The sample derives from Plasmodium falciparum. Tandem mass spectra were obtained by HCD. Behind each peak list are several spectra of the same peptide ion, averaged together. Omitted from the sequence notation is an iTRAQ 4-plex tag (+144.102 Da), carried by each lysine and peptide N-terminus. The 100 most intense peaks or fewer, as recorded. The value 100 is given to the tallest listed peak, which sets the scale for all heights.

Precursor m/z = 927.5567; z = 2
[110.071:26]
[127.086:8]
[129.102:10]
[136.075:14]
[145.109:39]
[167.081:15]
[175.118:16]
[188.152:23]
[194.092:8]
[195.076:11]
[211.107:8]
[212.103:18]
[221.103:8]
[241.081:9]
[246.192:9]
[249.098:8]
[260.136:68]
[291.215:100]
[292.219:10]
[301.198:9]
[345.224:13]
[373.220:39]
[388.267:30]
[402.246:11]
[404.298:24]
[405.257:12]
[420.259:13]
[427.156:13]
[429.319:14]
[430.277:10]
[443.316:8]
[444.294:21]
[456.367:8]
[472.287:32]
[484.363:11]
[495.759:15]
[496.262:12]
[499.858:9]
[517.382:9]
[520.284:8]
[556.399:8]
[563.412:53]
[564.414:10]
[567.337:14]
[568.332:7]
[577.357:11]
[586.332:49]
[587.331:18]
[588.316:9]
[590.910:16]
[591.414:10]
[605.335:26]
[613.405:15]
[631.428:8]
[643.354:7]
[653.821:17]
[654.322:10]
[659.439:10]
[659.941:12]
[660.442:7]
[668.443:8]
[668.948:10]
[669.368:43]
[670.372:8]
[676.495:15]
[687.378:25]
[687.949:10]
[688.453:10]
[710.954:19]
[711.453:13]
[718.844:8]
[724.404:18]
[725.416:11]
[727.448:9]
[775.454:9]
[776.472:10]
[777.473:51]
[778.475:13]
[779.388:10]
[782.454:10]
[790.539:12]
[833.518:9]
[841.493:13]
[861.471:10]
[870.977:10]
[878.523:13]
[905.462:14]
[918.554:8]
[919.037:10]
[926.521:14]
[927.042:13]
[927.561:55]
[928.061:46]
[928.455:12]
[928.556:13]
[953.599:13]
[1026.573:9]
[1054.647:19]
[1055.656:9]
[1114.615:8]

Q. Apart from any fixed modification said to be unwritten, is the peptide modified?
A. No reportable modification.

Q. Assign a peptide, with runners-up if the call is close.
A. {"DIVNTITYNLKK": "high, 99%"}

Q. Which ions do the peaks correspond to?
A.
| m/z | ion |
|---|---|
| 136.075 | imm(Y) |
| 145.109 | tag ion |
| 260.136 | b1 |
| 291.215 | y1 |
| 292.219 | y1 13C |
| 345.224 | a2 |
| 373.220 | b2 |
| 444.294 | a3 |
| 472.287 | b3 |
| 563.412 | y2 |
| 564.414 | y2 13C |
| 586.332 | b4 |
| 587.331 | b4 13C |
| 669.368 | b5-H2O |
| 670.372 | b5-H2O 13C |
| 676.495 | y3 |
| 687.378 | b5 |
| 782.454 | b11++ |
| 790.539 | y4 |
| 918.554 | precursor-H2O++ |
| 919.037 | precursor-NH3++ |
| 927.561 | precursor++ |
| 928.061 | precursor++ 13C |
| 928.556 | precursor++ 13C2 |
| 953.599 | y5 |
| 1054.647 | y6 |
| 1055.656 | y6 13C |

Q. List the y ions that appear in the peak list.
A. y1, y2, y3, y4, y5 and y6.

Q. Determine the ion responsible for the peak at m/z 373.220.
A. m/z 373.220 = b2; the first 2 residues (DI), charge 1+.

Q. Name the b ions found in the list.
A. b1, b2, b3, b4, b5 and b11.